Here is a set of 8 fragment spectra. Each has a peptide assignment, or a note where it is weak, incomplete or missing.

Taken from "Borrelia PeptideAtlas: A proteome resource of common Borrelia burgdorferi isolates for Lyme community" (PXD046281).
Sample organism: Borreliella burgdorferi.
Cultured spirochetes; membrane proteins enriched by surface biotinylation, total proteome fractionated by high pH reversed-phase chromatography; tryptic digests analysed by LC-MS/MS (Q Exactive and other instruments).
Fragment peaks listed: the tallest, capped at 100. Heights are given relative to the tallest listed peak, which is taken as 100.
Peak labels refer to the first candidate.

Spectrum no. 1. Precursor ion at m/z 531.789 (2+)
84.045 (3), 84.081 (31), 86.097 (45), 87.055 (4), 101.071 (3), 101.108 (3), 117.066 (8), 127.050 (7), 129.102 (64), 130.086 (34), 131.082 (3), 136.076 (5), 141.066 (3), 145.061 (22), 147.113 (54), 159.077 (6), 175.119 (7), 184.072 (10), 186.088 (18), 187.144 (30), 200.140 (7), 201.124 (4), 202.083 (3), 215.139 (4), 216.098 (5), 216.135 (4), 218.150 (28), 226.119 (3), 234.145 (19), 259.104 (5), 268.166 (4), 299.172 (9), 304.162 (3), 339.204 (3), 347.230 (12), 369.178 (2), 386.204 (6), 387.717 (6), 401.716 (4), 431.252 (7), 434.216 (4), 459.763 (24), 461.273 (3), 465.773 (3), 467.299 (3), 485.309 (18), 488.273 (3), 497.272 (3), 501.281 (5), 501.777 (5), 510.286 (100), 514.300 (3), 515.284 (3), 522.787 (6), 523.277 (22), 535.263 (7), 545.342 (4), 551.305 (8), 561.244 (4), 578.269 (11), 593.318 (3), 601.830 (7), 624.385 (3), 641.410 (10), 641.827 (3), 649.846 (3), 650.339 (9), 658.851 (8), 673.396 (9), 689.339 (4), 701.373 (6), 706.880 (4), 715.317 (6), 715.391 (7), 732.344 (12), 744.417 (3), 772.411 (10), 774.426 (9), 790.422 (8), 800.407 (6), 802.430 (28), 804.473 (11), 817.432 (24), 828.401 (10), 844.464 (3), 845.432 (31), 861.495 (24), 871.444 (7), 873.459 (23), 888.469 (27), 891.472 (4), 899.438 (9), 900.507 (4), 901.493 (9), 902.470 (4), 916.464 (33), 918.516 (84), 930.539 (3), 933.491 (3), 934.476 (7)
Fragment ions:
ion	m/z
y1 +K	147.113
y2 +A	218.150
y5 +PGL	485.309
y6 +R	641.410
y7 +Y	804.473
y8 +G	861.495
y8++	431.252
y9 +G	918.516
y9++	459.763
y1-H2O	129.102
y1-NH3	130.086
y2-H2O	200.140
y2-NH3	201.124
y6-NH3	624.385
y9-NH3	901.493
internal-PGL	268.166
internal-PGLA	339.204
internal-GGYR	434.216
K-NH3 immonium	84.081
L/I immonium	86.097
K immonium	101.108
Y immonium	136.076
Peptide: (+42.01)-TGGYRPGLAK isolated at M+1
Probability: 0.90
Not ruled out: nothing close
Bond coverage: 7 of 9

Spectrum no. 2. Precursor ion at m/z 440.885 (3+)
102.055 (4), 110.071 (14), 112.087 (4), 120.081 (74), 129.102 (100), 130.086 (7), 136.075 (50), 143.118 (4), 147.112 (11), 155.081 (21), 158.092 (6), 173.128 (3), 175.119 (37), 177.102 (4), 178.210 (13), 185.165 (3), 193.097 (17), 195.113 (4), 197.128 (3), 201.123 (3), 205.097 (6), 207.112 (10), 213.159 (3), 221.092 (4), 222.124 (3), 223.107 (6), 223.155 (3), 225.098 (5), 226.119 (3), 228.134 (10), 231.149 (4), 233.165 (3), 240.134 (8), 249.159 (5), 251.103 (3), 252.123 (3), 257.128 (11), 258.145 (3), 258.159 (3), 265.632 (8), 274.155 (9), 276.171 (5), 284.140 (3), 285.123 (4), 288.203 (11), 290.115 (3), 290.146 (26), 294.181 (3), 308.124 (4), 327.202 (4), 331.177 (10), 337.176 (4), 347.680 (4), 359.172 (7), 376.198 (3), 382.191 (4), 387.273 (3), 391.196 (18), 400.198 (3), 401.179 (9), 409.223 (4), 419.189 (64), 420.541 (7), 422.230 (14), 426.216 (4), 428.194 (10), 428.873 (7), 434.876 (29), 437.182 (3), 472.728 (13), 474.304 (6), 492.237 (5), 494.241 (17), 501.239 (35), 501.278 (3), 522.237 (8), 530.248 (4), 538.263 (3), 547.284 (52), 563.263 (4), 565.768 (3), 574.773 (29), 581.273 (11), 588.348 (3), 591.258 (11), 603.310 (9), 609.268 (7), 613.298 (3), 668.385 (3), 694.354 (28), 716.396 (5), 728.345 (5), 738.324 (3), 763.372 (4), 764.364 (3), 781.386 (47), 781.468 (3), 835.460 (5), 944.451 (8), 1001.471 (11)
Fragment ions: nothing assigned
Peptide: no confident match

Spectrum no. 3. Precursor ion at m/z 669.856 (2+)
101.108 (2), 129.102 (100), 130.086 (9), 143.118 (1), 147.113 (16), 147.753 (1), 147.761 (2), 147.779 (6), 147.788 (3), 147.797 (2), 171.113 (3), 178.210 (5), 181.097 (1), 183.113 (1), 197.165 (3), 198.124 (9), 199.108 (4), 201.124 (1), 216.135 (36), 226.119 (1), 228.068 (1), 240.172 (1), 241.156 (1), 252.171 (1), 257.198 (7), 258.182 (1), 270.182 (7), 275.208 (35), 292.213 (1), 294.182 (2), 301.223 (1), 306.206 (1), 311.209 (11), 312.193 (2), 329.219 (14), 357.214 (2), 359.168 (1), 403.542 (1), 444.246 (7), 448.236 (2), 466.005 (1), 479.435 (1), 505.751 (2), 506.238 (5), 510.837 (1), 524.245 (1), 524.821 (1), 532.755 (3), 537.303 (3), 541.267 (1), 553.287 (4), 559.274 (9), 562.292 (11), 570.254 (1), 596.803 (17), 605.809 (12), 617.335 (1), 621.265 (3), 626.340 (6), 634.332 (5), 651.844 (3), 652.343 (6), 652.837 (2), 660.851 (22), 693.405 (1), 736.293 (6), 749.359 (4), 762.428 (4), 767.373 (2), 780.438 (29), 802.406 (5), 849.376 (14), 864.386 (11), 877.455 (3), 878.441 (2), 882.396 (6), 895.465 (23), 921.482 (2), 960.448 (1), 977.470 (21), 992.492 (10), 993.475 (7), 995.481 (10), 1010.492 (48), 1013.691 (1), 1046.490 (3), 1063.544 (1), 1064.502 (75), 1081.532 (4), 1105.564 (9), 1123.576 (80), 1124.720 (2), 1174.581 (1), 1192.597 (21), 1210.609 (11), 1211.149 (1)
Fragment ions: nothing assigned
Peptide: no reliable match

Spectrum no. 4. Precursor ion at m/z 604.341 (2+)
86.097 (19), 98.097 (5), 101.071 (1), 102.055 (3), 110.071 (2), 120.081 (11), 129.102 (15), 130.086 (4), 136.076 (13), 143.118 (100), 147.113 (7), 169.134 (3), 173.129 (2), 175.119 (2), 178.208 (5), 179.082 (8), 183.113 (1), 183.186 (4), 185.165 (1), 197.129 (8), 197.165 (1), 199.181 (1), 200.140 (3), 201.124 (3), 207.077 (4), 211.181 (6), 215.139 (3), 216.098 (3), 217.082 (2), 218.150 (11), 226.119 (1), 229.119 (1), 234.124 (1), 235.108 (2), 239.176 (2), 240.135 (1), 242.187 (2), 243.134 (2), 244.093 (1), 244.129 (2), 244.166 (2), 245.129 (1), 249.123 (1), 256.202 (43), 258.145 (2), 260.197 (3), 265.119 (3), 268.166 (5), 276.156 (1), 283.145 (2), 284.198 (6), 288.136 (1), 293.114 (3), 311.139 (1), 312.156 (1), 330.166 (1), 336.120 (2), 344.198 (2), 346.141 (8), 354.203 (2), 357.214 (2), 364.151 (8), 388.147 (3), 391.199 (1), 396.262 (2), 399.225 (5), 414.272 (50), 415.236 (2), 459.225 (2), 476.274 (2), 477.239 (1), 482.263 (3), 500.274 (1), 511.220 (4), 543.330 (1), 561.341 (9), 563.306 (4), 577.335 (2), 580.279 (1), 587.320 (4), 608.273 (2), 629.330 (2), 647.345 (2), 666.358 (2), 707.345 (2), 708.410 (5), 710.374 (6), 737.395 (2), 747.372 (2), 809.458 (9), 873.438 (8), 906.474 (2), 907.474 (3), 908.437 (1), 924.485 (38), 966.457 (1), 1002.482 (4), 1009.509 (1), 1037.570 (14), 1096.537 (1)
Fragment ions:
ion	m/z
y1 +K	147.113
y5	708.410
y6 +T	809.458
y7 +N(+0.98)	924.485
y8 +I	1037.570
b2 +(+42.01)-KI	284.198
b3 +N(+0.98)	399.225
b4 +T	500.274
y1-H2O	129.102
y1-NH3	130.086
y3-NH3	415.236
y7-H2O	906.474
b4-H2O	482.263
a1	143.118
a2	256.202
internal-TL-H2O	197.129
internal-IN(+0.98)-CO	201.124
internal-TL	215.139
internal-N(+0.98)T	217.082
internal-IN(+0.98)	229.119
internal-YE-CO	265.119
internal-YE	293.114
internal-IN(+0.98)T-H2O	312.156
internal-IN(+0.98)T	330.166
L/I immonium	86.097
E immonium	102.055
Y immonium	136.076
Peptide: (+42.01)-KIN(+0.98)TLYERK
Probability: 0.90
Not ruled out: nothing close
Bond coverage: 5 of 8

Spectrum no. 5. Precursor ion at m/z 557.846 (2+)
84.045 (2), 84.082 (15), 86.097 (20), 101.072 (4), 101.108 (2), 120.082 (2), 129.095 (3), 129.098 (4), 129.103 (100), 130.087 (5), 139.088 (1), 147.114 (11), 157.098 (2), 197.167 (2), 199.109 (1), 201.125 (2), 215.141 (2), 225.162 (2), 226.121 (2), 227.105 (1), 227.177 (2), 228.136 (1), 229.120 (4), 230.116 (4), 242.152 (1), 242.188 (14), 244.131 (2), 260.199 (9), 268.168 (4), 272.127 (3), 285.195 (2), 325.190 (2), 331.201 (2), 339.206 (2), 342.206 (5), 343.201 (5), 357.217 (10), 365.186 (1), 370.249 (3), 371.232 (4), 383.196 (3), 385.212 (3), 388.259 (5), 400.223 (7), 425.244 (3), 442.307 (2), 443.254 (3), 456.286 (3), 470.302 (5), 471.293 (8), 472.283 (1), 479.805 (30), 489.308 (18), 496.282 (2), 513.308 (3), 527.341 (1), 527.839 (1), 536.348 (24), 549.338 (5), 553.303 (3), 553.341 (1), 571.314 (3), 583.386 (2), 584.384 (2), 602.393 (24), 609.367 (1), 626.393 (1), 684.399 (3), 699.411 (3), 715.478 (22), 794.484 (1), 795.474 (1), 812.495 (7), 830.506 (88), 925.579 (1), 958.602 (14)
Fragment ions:
ion	m/z
y1 +K	147.114
y2 +L	260.199
y3 +Q	388.259
y4 +T	489.308
y5 +L	602.393
y6 +I	715.478
y7 +D	830.506
y8 +K	958.602
y8++	479.805
y1-H2O	129.103
y1-NH3	130.087
y2-H2O	242.188
y3-H2O	370.249
y4-H2O	471.293
y4-NH3	472.283
y5-H2O	584.384
y7-H2O	812.495
a3	371.232
internal-DI-CO	201.125
internal-LT	215.141
internal-IL	227.177
internal-DI	229.120
internal-TQ	230.116
internal-QL	242.152
internal-KD	244.131
internal-LTQ-H2O	325.190
internal-DIL	342.206
internal-LTQ	343.201
internal-KDI	357.217
internal-DILT	443.254
internal-ILTQ	456.286
internal-KDIL	470.302
Q-NH3 immonium	84.045
K-NH3 immonium	84.082
L/I immonium	86.097
Q immonium	101.072
K immonium	101.108
Peptide: (+42.01)-LKDILTQLK isolated at M+1
Probability: 0.90
Not ruled out: nothing close
Bond coverage: 8 of 8

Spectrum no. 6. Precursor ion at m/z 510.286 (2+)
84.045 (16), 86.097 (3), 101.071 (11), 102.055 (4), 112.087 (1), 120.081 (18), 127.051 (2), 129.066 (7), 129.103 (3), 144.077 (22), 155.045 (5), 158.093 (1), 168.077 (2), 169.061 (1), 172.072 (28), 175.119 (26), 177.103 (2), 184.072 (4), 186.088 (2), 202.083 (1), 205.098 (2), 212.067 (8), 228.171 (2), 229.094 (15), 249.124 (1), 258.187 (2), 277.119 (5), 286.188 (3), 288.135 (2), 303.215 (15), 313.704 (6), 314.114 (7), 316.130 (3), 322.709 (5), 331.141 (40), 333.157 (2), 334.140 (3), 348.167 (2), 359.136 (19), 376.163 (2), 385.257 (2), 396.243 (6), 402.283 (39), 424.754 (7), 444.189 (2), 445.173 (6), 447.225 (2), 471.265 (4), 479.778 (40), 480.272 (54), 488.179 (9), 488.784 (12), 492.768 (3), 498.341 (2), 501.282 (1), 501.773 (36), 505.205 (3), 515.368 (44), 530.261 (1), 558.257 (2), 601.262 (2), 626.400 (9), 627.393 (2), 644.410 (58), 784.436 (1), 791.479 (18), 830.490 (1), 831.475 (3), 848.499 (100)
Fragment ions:
ion	m/z
y1 +R	175.119
y2 +K	303.215
y3 +V	402.283
y4 +I	515.368
y4++	258.187
y5 +E	644.410
y5++	322.709
y6 +F	791.479
y6++	396.243
y7 +G	848.499
y7++	424.754
y1-NH3	158.093
y2-NH3	286.188
y3-NH3	385.257
y4-NH3	498.341
y5-H2O	626.400
y5-H2O++	313.704
y7-H2O	830.490
y7-NH3	831.475
internal-GF-CO	177.103
internal-GF	205.098
internal-VK	228.171
internal-FE-CO	249.124
internal-FE	277.119
internal-GFE-H2O	316.130
internal-GFE	334.140
internal-GFEI	447.225
E-H2O immonium	84.045
L/I immonium	86.097
E immonium	102.055
R-NH3 immonium	112.087
F immonium	120.081
y5-H2O iso1	627.393
Peptide: (+42.01)-Q(+0.98)GFEIVKR
Probability: 0.70
Not ruled out: (+42.01)-QGFEIVKR isolated at M+1 - 0.15

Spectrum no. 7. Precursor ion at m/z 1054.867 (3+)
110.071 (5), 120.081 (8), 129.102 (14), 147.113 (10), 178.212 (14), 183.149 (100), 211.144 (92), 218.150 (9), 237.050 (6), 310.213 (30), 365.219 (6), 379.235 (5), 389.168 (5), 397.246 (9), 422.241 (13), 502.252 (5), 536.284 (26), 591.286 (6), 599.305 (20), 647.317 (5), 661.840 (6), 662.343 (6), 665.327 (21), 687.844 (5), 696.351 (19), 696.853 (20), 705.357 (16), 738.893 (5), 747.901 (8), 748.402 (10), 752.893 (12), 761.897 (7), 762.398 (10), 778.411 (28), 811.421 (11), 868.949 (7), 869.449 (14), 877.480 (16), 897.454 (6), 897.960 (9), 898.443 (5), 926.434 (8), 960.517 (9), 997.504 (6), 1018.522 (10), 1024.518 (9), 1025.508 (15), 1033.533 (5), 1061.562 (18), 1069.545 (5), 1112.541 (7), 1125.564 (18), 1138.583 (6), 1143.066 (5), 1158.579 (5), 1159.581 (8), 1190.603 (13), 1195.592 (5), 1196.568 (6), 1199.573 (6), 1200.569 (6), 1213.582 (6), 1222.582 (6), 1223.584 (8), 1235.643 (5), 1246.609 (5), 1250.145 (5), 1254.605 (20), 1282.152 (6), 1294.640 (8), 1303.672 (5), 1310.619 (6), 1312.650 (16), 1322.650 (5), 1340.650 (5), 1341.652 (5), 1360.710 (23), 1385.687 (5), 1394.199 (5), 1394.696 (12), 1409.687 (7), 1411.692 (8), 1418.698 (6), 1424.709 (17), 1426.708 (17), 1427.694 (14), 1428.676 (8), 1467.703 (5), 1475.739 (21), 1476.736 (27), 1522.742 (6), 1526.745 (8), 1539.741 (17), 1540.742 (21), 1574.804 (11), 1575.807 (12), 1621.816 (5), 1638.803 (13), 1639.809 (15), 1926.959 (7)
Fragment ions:
ion	m/z
y1 +K	147.113
y2 +A	218.150
y3 +F	365.219
y4 +G	422.241
y5 +N	536.284
y6 +E	665.327
y7 +L	778.411
y8 +V	877.480
y9 +M(+15.99)	1024.518
y10 +T	1125.564
y11 +E	1254.605
y13 +GL	1424.709
y14 +D	1539.741
y15 +V	1638.803
y28++	1475.739
b2 +PI	211.144
b3 +V	310.213
b4 +S	397.246
b6 +SD	599.305
b12	1235.643
b13++ +S	661.840
b14++ +S	705.357
b15++ +I	761.897
b17++ +VD	868.949
b18++ +G	897.454
b20++ +LE	1018.522
y1-H2O	129.102
y6-H2O	647.317
y9-CH4SO	960.517
y10-CH4SO	1061.562
y11-CH4SO	1190.603
y13-CH4SO	1360.710
y15-CH4SO	1574.804
b4-H2O	379.235
b14-H2O++	696.351
b15-H2O++	752.893
a2	183.149
internal-VSSD	389.168
H immonium	110.071
F immonium	120.081
b13++ iso1	662.343
b14-H2O++ iso1	696.853
b15++ iso1	762.398
b17++ iso1	869.449
b18++ iso1	897.960
y9 iso1	1025.508
y14 iso1	1540.742
y15-CH4SO iso1	1575.807
y15 iso1	1639.809
Peptide: PIVSSDIKGNSHSSIVDGLETM(+15.99)VLENGFAK isolated at M+2
Probability: 0.99
Not ruled out: nothing close
Bond coverage: 22 of 29

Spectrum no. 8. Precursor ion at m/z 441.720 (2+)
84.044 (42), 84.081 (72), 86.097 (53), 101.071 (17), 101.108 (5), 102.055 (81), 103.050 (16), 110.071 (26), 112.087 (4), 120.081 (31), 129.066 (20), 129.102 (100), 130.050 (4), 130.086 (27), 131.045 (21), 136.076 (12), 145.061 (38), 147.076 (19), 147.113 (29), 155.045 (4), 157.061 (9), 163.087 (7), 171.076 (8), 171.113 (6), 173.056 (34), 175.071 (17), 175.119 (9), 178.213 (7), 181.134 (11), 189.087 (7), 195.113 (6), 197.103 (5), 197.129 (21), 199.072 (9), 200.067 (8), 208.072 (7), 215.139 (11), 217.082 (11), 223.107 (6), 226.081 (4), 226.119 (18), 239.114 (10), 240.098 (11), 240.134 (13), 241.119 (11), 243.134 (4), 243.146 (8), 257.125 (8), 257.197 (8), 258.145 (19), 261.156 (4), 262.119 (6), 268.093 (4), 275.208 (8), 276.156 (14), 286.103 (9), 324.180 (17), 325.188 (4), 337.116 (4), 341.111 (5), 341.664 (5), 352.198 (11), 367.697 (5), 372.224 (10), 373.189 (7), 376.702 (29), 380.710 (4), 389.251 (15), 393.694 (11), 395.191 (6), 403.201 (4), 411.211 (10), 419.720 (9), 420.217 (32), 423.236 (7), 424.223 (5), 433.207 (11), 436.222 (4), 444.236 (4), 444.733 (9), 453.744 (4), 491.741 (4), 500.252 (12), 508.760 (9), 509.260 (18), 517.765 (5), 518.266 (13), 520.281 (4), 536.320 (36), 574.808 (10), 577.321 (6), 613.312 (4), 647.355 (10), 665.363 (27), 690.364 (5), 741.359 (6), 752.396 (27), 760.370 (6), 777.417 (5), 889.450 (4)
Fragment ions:
ion	m/z
y1 +K	147.113
y2 +K	275.208
y3 +N	389.251
y4 +F	536.320
y5 +E	665.363
y6 +S	752.396
y6++	376.702
b1 +(+42.01)-S	130.050
b2 +S	217.082
y1-H2O	129.102
y1-NH3	130.086
y2-H2O	257.197
y3-NH3	372.224
y5-H2O	647.355
y5-H2O++	324.180
y6-H2O++	367.697
b2-H2O	199.072
a1	102.055
a2	189.087
E-H2O immonium	84.044
K-NH3 immonium	84.081
K immonium	101.108
F immonium	120.081
Peptide: (+42.01)-SSEFNKK isolated at M+1
Probability: 0.90
Not ruled out: nothing close
Bond coverage: 6 of 6